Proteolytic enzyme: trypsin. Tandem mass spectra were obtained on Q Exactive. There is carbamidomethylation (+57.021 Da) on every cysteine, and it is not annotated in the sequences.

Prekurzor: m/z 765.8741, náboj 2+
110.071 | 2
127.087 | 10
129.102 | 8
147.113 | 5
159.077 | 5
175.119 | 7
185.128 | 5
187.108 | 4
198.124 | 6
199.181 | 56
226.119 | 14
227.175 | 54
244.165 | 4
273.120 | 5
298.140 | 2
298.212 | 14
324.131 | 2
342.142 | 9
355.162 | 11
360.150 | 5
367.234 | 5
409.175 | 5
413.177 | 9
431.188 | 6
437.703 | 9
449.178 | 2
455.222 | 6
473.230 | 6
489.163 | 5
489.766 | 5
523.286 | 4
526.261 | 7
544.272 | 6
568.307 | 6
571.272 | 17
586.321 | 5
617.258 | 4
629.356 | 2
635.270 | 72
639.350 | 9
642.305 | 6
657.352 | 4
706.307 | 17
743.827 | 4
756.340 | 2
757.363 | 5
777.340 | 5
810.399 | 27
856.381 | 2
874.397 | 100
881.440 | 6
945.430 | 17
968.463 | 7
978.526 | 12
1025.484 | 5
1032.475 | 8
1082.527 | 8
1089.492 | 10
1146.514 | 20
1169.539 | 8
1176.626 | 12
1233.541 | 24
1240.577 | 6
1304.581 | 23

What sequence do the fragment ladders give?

With m/z 765.8741 and charge 2+, the precursor has a neutral mass of 1529.734 Da.

The y ions, taken from the C-terminus, build up from water plus a proton (19.018):
y1 147.113: +128.095 = K
y3 409.175: +262.062 = a gap (could be D + M(+15.99), or M + M, in either order)
y5 635.270: +226.095 = a gap (could be E + P, in either order)
y6 706.307: +71.037 = A
y7 777.340: +71.033 = A
y8 874.397: +97.057 = P
y9 945.430: +71.033 = A
y10 1032.475: +87.045 = S
y11 1089.492: +57.017 = G
y12 1146.514: +57.022 = G
y13 1233.541: +87.027 = S
y14 1304.581: +71.040 = A
From the end of the y ladder to the whole peptide (MH+): 226.16 = tentatively L/I + L/I

Stepping through the b ions from the N-terminus, beginning from a proton (1.007):
b2 227.175: +226.168 = tentatively L/I + L/I
b3 298.212: +71.037 = A
b 586.321: +288.109 = a gap (could be C(+57.02) + K, or C(+57.02) + Q, in either order)
b 657.352: +71.031 = A

These singly charged ions give only part of the sequence: [226.168]ASGGSAPAA[226.095][262.062]K.

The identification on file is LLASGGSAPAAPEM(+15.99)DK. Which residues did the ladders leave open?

- LL: calculated 226.168, observed 226.168
- PE: calculated 226.095, observed 226.095
- M(+15.99)D: calculated 262.062, observed 262.062
Calculated mass 1529.740 Da; observed 1529.734 Da.

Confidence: high
Matched peaks: y(8) (874.397) | y(5) (635.270) | a(2) (199.181) | b(2) (227.175) | y(8)-CH4SO (810.399) | y(13) (1233.541) | y(14) (1304.581) | y(12) (1146.514) | y(9) (945.430) | y(6) (706.307) | y(5)-CH4SO (571.272) | b(3) (298.212) | y(11) (1089.492) | b(8)-H2O (639.350) | y(8)²⁺ (437.703) | y(10) (1032.475) | y(1)-H2O (129.102) | y(13)-CH4SO (1169.539) | y(10)-CH4SO (968.463) | b(7)-H2O (568.307) | y(14)-CH4SO (1240.577) | y(6)-CH4SO (642.305) | y(9)-CH4SO (881.440) | y(3) (409.175) | internal AS (159.077) | y(11)-CH4SO (1025.484) | y(1) (147.113) | internal ASGG (273.120) | y(7) (777.340) | b(4)-H2O (367.234) | precursor-NH3²⁺ (757.363) | internal PEM(+15.99)D (489.163) | internal LA (185.128) | b(7) (586.321) | y(5)-H2O (617.258) | b(8) (657.352) | internal APE (298.140) | y(8)-H2O (856.381)